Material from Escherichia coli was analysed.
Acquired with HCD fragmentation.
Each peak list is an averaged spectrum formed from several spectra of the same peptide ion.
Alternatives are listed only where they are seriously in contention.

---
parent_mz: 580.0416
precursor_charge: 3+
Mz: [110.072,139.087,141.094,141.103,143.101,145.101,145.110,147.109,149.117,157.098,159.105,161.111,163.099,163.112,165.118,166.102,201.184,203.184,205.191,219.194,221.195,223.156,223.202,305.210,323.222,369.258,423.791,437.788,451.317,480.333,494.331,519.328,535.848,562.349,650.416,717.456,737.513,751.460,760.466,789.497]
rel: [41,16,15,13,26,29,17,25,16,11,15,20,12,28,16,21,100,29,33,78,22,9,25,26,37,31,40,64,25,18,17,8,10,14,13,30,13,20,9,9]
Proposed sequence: [+304.2054]-K[+304.2054]HITAGAK[+304.2054] [near certain, 99%]
Intensity explained: 28%; Bond coverage: 5 of 7; From protein: Glyceraldehyde-3-phosphate dehydrogenase A (gapA, P0A9B2); Order taken from the database: A5-A7
Labelled peaks: 451.317 (y1); 650.416 (y4); 751.460 (y5); 737.513 (b1); 369.258 (b1 2+); 437.788 (b2 2+); 494.331 (b3 2+); 562.349 (y3-NH3); 535.848 (b4-H2O 2+); 110.072 (imm. H); 305.210 (whole tag)